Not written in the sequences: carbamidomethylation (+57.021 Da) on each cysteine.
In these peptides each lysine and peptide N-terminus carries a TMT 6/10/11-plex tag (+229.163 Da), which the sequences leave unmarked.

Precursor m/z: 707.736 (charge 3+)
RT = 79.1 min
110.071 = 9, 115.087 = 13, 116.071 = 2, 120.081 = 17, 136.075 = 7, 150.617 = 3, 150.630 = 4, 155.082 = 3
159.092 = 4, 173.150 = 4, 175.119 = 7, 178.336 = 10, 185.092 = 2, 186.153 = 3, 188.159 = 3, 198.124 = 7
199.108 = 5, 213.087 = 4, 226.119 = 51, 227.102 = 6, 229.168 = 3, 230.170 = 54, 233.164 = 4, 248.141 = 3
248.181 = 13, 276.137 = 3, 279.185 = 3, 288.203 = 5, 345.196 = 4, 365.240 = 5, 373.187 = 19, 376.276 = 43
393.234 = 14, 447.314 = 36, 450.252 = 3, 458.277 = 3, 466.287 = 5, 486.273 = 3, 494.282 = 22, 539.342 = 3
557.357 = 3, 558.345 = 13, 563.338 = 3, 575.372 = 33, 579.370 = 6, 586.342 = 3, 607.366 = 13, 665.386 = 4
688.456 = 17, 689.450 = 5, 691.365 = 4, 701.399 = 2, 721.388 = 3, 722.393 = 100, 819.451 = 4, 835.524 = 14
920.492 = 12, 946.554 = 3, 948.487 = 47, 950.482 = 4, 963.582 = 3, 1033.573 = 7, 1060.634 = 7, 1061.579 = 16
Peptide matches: {"YTIDPELPQFIQAK": "very strong"}
PTMs: only the fixed ones | Elemental formula: C94[13C]8H159N19[15N]2O27 | Calculated mass: 2120.1923 Da | Bonds covered: 13 of 13 | Protein: Nebulin (NEB, P20929) | Protein positions: 1516-1529 | Species: Homo sapiens | Measured neutral mass: 2120.186 Da | Residues whose order the peaks leave open: none
Peaks accounted for: F immonium = 120.081; Y immonium = 136.075; DP-CO internal = 185.092; PQ-CO internal = 198.124; PE-CO internal = 199.108; DP internal = 213.087; PQ internal = 226.119; PE internal = 227.102; intact tag = 230.170; QF-CO internal = 248.141; QF internal = 276.137; a1+ = 365.240; PQF internal = 373.187; y1+ = 376.276; b1+ = 393.234; y2+ = 447.314; a2+ = 466.287; LPQF internal = 486.273; b2+ = 494.282; y3-NH3+ = 558.345; y3+ = 575.372; a3+ = 579.370; b3+ = 607.366; y4+ = 688.456; b4+ = 722.393; b5+ = 819.451; y5+ = 835.524; a6+ = 920.492; y6-NH3+ = 946.554; b6+ = 948.487; y6+ = 963.582; a7+ = 1033.573; y7+ = 1060.634; b7+ = 1061.579

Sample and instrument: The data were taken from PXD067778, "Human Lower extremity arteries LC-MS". The sample was prepared from Homo sapiens. Proteins were digested with trypsin. Peptides were fragmented with HCD and the spectra were recorded on TripleTOF 5600.